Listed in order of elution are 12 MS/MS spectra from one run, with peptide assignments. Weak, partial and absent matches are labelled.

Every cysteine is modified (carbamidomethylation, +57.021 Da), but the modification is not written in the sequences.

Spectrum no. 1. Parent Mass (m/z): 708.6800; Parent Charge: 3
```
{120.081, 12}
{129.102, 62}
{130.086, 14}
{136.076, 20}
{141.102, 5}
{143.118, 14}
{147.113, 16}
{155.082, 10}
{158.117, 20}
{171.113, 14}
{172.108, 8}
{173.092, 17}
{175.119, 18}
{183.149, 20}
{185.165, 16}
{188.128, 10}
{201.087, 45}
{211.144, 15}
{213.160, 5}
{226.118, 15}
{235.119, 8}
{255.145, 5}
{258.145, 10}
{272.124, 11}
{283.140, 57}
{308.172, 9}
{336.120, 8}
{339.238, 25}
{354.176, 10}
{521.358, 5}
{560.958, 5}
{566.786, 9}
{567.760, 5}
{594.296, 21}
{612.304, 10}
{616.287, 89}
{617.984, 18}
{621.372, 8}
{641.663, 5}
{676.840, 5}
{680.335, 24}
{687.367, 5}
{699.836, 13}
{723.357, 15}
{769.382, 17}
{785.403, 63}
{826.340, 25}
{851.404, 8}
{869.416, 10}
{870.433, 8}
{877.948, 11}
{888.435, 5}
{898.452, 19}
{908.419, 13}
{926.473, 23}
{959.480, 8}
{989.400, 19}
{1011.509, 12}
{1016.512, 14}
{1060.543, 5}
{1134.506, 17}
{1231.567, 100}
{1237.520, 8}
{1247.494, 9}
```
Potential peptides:
- AEAPGQPLKPPEGQEGFSQR at M+1, 80%
- AEAPGQ(deam)PLKPPEGQEGFSQR, 5%
Source protein: Zinc finger protein 629 (ZNF629, Q9UEG4)
Marked peaks for the first candidate: immonium F (120.081), int. PG (155.082), a2 (173.092), y1 (175.119), int. PL-CO (183.149), b2 (201.087), int. PL (211.144), int. QP (226.118), b3 (272.124), int. PGQ (283.140), int. PLK (339.238), int. APGQ (354.176), y10^2 (567.760), y5 (594.296), y11^2 (616.287), y17^3 (617.984), int. PGQPLK (621.372), y18^3 (641.663), y12^2 (680.335), y14^2 (785.403), y7 (851.404), y16^2 (877.948), y8 (908.419), y17^2 (926.473), y10 (1134.506), y11 (1231.567)

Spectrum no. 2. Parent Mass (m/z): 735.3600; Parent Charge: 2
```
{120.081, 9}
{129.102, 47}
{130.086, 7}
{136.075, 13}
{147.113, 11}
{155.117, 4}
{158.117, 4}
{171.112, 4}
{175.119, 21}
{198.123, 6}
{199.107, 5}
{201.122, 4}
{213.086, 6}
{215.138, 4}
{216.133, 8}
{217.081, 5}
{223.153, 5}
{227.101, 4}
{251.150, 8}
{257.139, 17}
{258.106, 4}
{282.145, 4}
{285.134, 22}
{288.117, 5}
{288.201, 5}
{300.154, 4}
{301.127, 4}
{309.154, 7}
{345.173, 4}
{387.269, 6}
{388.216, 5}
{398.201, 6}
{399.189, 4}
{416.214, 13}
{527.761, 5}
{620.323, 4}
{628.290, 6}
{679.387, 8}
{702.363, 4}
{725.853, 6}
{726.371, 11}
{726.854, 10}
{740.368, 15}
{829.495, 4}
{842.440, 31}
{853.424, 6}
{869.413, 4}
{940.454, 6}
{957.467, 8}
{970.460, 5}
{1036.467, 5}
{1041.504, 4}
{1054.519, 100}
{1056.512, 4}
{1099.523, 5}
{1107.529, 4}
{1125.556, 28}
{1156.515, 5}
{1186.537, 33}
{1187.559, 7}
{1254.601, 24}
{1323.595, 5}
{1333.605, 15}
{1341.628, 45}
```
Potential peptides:
- KSEAPDYYEVIR, 90%
Precursor mass error: -9.8 ppm
Bond coverage: 10 of 11
Source protein: Histone acetyltransferase KAT2A (KAT2A, Q92830)
Residues the ladder does not order: Y8-E9
Marked peaks: immonium Y (136.075), y1 (175.119), b2-H2O (198.123), b2-NH3 (199.107), int. PD (213.086), b2 (216.133), int. SE (217.081), int. SEA (288.117), y2 (288.201), b3 (345.173), y3 (387.269), a4 (388.216), b4-H2O (398.201), b4-NH3 (399.189), b4 (416.214), y8^2 (527.761), b6 (628.290), y5 (679.387), precursor-H2O^2 (726.371), precursor-NH3^2 (726.854), y6 (842.440), y7-NH3 (940.454), y7 (957.467), y8 (1054.519), y9-H2O (1107.529), y9 (1125.556), y10 (1254.601), y11 (1341.628)

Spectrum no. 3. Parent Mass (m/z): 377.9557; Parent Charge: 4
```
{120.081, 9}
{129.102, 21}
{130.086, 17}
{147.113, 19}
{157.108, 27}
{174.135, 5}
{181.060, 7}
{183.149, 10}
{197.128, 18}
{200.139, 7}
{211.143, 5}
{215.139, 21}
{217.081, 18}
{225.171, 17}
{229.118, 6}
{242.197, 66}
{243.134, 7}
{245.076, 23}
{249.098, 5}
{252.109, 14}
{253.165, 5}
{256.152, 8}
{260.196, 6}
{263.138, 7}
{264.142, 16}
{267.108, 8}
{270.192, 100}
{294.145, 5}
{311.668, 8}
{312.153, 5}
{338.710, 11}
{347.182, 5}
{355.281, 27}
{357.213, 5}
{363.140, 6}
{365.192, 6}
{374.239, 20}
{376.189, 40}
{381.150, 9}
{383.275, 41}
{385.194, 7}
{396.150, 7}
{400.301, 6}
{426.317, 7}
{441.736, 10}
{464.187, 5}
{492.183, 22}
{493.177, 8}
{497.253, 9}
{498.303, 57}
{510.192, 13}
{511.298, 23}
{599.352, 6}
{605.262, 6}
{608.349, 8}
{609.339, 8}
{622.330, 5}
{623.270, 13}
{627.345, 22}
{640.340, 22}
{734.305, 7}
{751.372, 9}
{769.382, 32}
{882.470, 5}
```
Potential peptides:
- RILDEIEEHNIK, 99%
Precursor mass error: -3.8 ppm
Bond coverage: 10 of 11
Source protein: Septin-2 (SEPTIN2, Q15019)
Residues the ladder does not order: R1-I2
Marked peaks: y1-H2O (129.102), y1-NH3 (130.086), y1 (147.113), int. EI-CO (215.139), int. DE-CO (217.081), int. LD (229.118), a2 (242.197), int. EI (243.134), int. DE (245.076), int. EH-H2O (249.098), int. HN (252.109), b2-NH3 (253.165), y4^2 (256.152), y2 (260.196), int. EH (267.108), b2 (270.192), y5-H2O^2 (311.668), a3 (355.281), y3-NH3 (357.213), int. EHN-H2O (363.140), int. HNI (365.192), y3 (374.239), int. EHN (381.150), b3 (383.275), y6^2 (385.194), int. EEH (396.150), y7^2 (441.736), y8-H2O^2 (497.253), b4 (498.303), int. EEHN (510.192), y4 (511.298), a5 (599.352), b5-H2O (609.339), y5-H2O (622.330), b5 (627.345), y5 (640.340), y6-H2O (751.372), y6 (769.382), y7 (882.470)

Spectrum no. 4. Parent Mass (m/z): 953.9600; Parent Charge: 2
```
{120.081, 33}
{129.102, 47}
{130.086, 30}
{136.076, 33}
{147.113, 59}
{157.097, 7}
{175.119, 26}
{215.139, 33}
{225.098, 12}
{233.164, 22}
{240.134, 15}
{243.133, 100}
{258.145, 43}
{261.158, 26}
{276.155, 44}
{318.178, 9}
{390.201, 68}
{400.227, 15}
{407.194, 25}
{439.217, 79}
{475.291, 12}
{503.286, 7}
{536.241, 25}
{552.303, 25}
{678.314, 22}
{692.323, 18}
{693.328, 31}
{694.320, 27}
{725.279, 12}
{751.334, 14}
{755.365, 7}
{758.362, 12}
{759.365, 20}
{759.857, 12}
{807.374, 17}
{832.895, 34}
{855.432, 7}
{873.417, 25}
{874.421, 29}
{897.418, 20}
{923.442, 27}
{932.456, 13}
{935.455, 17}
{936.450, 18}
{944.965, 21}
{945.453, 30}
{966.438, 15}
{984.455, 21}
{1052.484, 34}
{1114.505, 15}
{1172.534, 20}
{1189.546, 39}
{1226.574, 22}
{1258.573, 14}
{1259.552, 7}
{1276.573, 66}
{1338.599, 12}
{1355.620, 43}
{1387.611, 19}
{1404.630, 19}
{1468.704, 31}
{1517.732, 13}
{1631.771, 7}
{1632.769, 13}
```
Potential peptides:
- IEFLQSHENQEIYQ(deam)K, 99%
Precursor mass error: -2.8 ppm
Bond coverage: 13 of 14
Residues the ladder does not order: N9-Q10
Marked peaks: immonium F (120.081), y1-H2O (129.102), y1-NH3 (130.086), immonium Y (136.076), y1 (147.113), a2 (215.139), int. SH (225.098), int. FL-CO (233.164), b2 (243.133), y2-H2O (258.145), int. FL (261.158), y2 (276.155), b3 (390.201), y3 (439.217), a4 (475.291), b4 (503.286), y4 (552.303), b11^2 (678.314), y12^2 (759.365), b13-H2O^2 (807.374), y13^2 (832.895), b7 (855.432), y14^2 (897.418), y7 (923.442), precursor-H2O^2 (944.965), precursor-NH3^2 (945.453), y8 (1052.484), y9 (1189.546), b10 (1226.574), y10-H2O (1258.573), y10-NH3 (1259.552), y10 (1276.573), b11-NH3 (1338.599), b11 (1355.620), y11-NH3 (1387.611), y11 (1404.630), b12 (1468.704), y12 (1517.732), b13 (1631.771), b13 M+1 (1632.769)

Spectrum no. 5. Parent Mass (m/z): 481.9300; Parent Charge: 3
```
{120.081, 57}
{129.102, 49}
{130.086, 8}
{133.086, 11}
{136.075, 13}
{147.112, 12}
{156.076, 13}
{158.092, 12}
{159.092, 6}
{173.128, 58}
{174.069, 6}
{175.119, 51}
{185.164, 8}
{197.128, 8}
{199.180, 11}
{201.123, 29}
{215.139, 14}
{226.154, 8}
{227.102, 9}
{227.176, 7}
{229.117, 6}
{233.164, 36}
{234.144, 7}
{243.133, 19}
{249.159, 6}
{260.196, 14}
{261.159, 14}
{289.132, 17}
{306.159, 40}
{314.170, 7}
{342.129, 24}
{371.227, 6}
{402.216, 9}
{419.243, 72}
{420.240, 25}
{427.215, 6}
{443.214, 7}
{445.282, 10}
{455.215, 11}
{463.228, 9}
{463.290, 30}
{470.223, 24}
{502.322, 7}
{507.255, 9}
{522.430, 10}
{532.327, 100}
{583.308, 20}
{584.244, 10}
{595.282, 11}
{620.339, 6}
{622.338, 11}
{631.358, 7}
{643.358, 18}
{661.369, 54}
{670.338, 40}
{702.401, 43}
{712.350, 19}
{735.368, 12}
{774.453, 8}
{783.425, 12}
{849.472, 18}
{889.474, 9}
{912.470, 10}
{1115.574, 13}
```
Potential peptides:
- TVKPEDLELLMR, 99%
Precursor mass error: -8.4 ppm
Bond coverage: 9 of 11
Source protein: Centromere protein T (CENPT, Q96BT3)
Residues the ladder does not order: T1-V2, P4-E5
Marked peaks: y1-NH3 (158.092), a2 (173.128), y1 (175.119), int. LL-CO (199.180), b2 (201.123), int. LE-CO (215.139), int. KP (226.154), int. PE (227.102), int. LL (227.176), int. DL (229.117), int. LE (243.133), y2-NH3 (289.132), y2 (306.159), int. PED (342.129), y3-NH3 (402.216), y3 (419.243), int. PEDL (455.215), int. KPED (470.223), y4 (532.327), y10^2 (622.338), y5-H2O (643.358), y5 (661.369), b6 (670.338), y6 (774.453), b7 (783.425), y7 (889.474), b8 (912.470), y9 (1115.574)

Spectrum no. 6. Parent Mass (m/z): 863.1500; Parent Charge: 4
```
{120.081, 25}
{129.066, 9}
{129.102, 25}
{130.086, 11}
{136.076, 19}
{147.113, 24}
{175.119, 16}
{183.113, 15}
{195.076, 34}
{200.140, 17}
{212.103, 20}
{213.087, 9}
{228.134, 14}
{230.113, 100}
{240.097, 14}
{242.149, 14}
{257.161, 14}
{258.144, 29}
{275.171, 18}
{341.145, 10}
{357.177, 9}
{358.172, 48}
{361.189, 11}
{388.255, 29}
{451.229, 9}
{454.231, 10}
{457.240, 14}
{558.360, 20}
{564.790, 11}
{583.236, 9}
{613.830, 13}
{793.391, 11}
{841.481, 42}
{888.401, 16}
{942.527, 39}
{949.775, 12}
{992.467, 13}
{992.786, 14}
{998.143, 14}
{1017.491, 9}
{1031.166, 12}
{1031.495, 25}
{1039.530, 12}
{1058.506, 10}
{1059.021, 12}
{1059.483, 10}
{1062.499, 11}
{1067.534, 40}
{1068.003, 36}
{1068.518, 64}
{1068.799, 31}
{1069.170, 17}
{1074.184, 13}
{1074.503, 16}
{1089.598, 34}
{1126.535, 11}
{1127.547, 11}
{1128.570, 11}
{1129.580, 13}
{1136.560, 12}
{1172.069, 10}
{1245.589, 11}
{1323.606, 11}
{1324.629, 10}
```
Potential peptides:
- TQQVEQ(deam)DMFAHPYQYELNHFTPADAVLQK, 30%
- TQQVEQDMFAHPYQYELNHFTPADAVLQK at M+1, 25%
- TQQVEQDMFAHPYQYELN(deam)HFTPADAVLQK, 20%
- TQQVEQDMFAHPYQ(deam)YELNHFTPADAVLQK, 15%
Source protein: Exosome complex component 10 (EXOSC10, Q01780)
Marked peaks for the first candidate: immonium F (120.081), y1-H2O (129.102), y1-NH3 (130.086), immonium Y (136.076), y1 (147.113), int. QV-CO (200.140), b2-H2O (212.103), b2-NH3 (213.087), int. QV (228.134), b2 (230.113), int. LQ (242.149), y2-H2O (257.161), y2-NH3 (258.144), y2 (275.171), b3-NH3 (341.145), int. QVE (357.177), b3 (358.172), y3 (388.255), int. PADAV (454.231), b4 (457.240), y5 (558.360), y11^2 (613.830), y8 (841.481), y9 (942.527), y26^3 (1031.495), y18-NH3^2 (1059.021), y18^2 (1067.534), y10 (1089.598), y19-NH3^2 (1127.547)

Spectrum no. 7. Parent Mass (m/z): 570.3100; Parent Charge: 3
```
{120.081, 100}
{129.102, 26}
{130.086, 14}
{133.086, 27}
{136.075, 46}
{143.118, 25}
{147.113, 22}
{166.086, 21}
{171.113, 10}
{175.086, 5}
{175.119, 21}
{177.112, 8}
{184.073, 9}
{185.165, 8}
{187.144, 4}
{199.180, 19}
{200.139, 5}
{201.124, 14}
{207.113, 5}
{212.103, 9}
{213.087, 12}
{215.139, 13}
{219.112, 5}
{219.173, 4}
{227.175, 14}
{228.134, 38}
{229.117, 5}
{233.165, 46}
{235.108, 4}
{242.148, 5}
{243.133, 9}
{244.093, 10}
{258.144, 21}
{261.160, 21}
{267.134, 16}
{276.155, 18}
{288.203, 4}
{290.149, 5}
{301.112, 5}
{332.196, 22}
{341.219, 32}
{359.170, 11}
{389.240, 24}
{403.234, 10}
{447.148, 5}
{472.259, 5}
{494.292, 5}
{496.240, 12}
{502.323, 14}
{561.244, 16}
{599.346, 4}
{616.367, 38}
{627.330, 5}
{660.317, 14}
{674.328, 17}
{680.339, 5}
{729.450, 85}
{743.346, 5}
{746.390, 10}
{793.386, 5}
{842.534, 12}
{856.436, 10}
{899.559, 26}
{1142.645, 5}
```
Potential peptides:
- LFAAYNEGIINLLEK at M+1, 80%
- LFAAYN(deam)EGIINLLEK, 10%
Source protein: Phosphatidylinositol-binding clathrin assembly protein (PICALM, Q13492)
Marked peaks for the first candidate: immonium F (120.081), y1-H2O (129.102), y1-NH3 (130.086), immonium Y (136.075), int. GI-CO (143.118), y1 (147.113), int. GI (171.113), int. II-CO (199.180), int. IN-CO (200.139), int. AY-CO (207.113), int. LE-CO (215.139), int. FA (219.112), int. II (227.175), int. IN (228.134), a2 (233.165), int. AY (235.108), int. LE (243.133), int. NE (244.093), y2-H2O (258.144), b2 (261.160), y2 (276.155), int. FAA (290.149), int. NEG (301.112), b3 (332.196), int. IIN (341.219), y3 (389.240), b4 (403.234), y4 (502.323), y5 (616.367), b6 (680.339), y6 (729.450), y7 (842.534), y8 (899.559), y10 (1142.645)

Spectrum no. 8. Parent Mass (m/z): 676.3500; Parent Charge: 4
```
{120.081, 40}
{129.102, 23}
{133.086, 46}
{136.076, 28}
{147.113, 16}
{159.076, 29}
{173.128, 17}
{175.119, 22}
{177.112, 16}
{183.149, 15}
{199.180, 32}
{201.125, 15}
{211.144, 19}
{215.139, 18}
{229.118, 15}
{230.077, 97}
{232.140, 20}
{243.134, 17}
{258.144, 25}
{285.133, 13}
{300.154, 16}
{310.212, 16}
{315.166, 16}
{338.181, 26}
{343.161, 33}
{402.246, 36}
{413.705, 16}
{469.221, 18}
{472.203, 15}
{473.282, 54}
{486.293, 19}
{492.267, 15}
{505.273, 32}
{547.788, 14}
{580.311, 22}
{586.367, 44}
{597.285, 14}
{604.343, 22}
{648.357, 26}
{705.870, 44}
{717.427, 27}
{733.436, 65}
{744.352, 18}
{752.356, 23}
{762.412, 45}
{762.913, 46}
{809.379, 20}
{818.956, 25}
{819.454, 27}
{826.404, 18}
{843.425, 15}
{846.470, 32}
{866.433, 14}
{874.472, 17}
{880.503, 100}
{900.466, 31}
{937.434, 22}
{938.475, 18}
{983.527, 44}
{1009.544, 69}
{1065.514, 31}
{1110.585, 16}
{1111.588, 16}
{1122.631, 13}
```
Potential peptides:
- SIHLEGDGQQLLDALQHELVTTQR at M+1, 90%
Bond coverage: 17 of 23
Source protein: HAUS augmin-like complex subunit 8 (HAUS8, Q9BT25)
Residues the ladder does not order: S1-I2, L4-E5, G6-D7, A14-L15, T21-Q23
Marked peaks: a2 (173.128), y1 (175.119), b2 (201.125), int. GDG (230.077), int. LEG (300.154), b3 (338.181), b9^2 (469.221), y8^2 (492.267), y4 (505.273), y9-NH3^2 (547.788), b5 (580.311), y5 (604.343), y11^2 (648.357), y12^2 (705.870), y6 (717.427), b7 (752.356), y13^2 (762.412), y13^2 M+1 (762.913), b8 (809.379), y14^2 (818.956), y14^2 M+1 (819.454), y7 (846.470), y15-NH3^2 (874.472), b9 (937.434), y8 (983.527), y9 (1111.588)

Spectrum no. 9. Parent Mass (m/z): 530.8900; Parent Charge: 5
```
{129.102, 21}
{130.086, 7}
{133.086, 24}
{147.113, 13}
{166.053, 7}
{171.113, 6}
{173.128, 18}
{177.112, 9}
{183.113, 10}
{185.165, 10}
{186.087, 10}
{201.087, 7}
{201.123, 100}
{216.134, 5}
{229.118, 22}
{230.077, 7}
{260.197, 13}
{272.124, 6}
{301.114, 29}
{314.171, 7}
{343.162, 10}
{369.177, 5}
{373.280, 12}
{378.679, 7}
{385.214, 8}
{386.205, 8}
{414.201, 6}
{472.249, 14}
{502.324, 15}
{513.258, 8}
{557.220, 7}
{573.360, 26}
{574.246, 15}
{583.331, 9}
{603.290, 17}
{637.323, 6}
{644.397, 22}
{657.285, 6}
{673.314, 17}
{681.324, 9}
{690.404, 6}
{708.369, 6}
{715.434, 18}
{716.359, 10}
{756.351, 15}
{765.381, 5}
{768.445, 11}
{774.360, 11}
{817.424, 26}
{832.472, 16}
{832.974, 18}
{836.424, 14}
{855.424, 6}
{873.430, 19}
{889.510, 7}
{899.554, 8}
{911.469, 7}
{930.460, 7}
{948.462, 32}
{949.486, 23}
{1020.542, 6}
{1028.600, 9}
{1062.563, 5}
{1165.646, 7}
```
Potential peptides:
- SKDDQVTVIGAGVTLHEALAAAELLK at M+1, 90%
Bond coverage: 19 of 25
Source protein: Transketolase (TKT, P29401)
Residues the ladder does not order: S1-K2, D3-Q5, G10-A11, G12-V13, T14-L15
Marked peaks: y1-H2O (129.102), y1-NH3 (130.086), y1 (147.113), int. GAG (186.087), b2 (216.134), y2 (260.197), int. AAE (272.124), int. EAL (314.171), int. DQV (343.162), y3 (373.280), b7-H2O^2 (378.679), y4 (502.324), b5-NH3 (557.220), y5 (573.360), b5 (574.246), y11^2 (583.331), y6 (644.397), b6 (673.314), y13^2 (690.404), y7 (715.434), b7-H2O (756.351), y15^2 (768.445), b7 (774.360), y17^2 (832.472), y17^2 M+1 (832.974), b8-H2O (855.424), b8 (873.430), y9 (899.554), b18^2 (911.469), y10 (1028.600), y11 (1165.646)

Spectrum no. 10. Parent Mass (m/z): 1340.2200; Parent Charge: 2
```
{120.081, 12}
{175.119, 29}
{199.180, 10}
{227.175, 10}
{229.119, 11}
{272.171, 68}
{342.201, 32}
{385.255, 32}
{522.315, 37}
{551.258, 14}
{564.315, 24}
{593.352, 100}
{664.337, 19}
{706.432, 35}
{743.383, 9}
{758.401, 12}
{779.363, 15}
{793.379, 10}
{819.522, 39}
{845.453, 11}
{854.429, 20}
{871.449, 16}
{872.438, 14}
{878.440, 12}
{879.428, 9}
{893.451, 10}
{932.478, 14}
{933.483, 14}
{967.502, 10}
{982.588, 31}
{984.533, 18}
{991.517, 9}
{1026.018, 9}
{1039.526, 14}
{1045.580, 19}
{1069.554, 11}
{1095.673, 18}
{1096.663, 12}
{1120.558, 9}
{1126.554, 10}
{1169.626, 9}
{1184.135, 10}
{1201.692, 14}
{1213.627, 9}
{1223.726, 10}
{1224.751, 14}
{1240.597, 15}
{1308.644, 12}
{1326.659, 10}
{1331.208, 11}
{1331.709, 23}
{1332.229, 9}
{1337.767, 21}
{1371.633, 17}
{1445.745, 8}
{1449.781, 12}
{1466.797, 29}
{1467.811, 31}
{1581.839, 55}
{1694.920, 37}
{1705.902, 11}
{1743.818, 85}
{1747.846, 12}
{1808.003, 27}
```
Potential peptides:
- LLDLSSNQ(deam)LIDENQLYLIAHLPR, 60%
- LLDLSSNQLIDENQLYLIAHLPR at M+1, 35%
- LLDLSSN(deam)QLIDENQLYLIAHLPR, 5%
Source protein: Tubulin-specific chaperone E (TBCE, Q15813)
Marked peaks for the first candidate: y1 (175.119), a2 (199.180), b2 (227.175), int. LD (229.119), y2 (272.171), b3 (342.201), y3 (385.255), y4 (522.315), y5 (593.352), y6 (706.432), b7 (743.383), y7 (819.522), b8-H2O (854.429), b8 (872.438), b9-H2O (967.502), y8 (982.588), y18^2 (1069.554), y9 (1095.673), y20^2 (1169.626), b11 (1213.627), y10 (1223.726), precursor-H2O^2 (1331.208), precursor-NH3^2 (1331.709), y11 (1337.767), y12-NH3 (1449.781), y12 (1466.797), y12 M+1 (1467.811), y13 (1581.839), y14 (1694.920), y15 (1808.003)

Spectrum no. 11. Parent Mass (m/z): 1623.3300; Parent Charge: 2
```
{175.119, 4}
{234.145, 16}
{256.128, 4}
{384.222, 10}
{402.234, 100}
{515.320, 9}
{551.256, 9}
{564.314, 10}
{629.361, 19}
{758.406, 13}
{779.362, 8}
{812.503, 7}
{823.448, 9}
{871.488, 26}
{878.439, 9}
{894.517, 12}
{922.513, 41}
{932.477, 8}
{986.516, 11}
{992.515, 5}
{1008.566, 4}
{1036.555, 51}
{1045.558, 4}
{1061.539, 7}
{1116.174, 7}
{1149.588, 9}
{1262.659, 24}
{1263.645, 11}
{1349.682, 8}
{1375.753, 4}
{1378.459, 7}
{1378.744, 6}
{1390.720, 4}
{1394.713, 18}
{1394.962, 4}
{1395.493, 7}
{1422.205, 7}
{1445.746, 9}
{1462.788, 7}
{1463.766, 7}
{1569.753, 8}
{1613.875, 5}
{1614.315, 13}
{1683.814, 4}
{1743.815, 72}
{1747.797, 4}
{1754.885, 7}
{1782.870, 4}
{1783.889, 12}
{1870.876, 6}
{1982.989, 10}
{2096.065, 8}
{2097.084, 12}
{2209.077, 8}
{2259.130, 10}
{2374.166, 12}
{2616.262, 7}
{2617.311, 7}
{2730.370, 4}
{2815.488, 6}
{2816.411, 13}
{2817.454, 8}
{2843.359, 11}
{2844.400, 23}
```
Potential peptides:
- RVYGSFLVNPESGYNVSLLYDLENLPASK at M+1, 90%
Bond coverage: 18 of 28
Source protein: Actin-related protein 2/3 complex subunit 2 (ARPC2, O15144)
Residues the ladder does not order: R1-L7, P10-E11, G13-Y14, P26-A27, S28-K29
Marked peaks: y2 (234.145), int. PAS (256.128), y4-H2O (384.222), y4 (402.234), y5 (515.320), y6 (629.361), y7 (758.406), b7 (823.448), y8 (871.488), a8 (894.517), b8 (922.513), y9 (986.516), a9 (1008.566), b9 (1036.555), y10 (1149.588), b11 (1262.659), b12 (1349.682), y12 (1375.753), b25^2 (1422.205), y13-NH3 (1445.746), y13 (1462.788), b14 (1569.753), precursor-NH3^2 (1614.315), b15 (1683.814), a16 (1754.885), b16 (1782.870), b16 M+1 (1783.889), b18 (1982.989), b19 (2096.065), b19 M+1 (2097.084), y20 (2209.077), b20 (2259.130), b21 (2374.166), b23 (2616.262), b24 (2730.370)

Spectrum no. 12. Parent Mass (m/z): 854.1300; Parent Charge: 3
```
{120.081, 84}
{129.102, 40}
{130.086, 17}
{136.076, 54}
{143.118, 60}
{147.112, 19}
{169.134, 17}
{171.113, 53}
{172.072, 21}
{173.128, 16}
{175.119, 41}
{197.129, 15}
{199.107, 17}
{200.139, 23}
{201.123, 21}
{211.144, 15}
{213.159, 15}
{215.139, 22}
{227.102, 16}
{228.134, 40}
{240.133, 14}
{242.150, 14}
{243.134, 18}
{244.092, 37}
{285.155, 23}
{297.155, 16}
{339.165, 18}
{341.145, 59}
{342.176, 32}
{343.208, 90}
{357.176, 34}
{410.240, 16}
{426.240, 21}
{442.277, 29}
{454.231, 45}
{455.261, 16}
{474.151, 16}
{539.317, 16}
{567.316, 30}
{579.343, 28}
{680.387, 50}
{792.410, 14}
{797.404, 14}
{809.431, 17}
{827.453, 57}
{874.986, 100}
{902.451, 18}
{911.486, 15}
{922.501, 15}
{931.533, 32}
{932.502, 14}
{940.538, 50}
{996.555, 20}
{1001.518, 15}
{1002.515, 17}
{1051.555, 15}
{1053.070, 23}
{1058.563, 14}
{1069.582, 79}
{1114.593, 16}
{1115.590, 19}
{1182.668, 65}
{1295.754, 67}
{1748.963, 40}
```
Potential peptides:
- AVGNINELPENILLELFTHVPAR at M+1, 85%
Bond coverage: 16 of 22
Source protein: F-box only protein 44 (FBXO44, Q9H4M3)
Residues the ladder does not order: A1-V2, N6-E7, P9-I12, P21-A22
Marked peaks: immonium F (120.081), a2 (143.118), int. VP-CO (169.134), b2 (171.113), int. GN (172.072), y1 (175.119), int. VP (197.129), int. PE-CO (199.107), a3 (200.139), int. LP (211.144), int. EL-CO (215.139), int. PE (227.102), b3 (228.134), int. EL (243.134), int. NE (244.092), int. GNI (285.155), int. INE-H2O (339.165), int. PEN (341.145), b4 (342.176), y3 (343.208), int. INE (357.176), y4 (442.277), int. NELP (454.231), b5 (455.261), int. PENIL (567.316), y5 (579.343), y6 (680.387), y7-H2O (809.431), y7 (827.453), y15^2 (874.986), y16^2 (931.533), y8 (940.538), y9-H2O (1051.555), y18^2 (1053.070), y9 (1069.582), y10 (1182.668), y11 (1295.754), y15 (1748.963)

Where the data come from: Sample origin: Homo sapiens. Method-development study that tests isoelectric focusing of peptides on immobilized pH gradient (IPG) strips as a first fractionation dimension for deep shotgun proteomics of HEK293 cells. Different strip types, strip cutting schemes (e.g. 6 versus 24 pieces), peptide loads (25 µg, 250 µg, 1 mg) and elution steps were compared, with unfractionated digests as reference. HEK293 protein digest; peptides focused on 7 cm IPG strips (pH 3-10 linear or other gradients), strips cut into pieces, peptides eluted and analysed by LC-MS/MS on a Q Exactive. The sample: run type: fraction series; strain: HEK293; material: cells; dose: 250 µg peptide; fraction: 03. The enzyme used for digestion was trypsin. Fragmentation by HCD.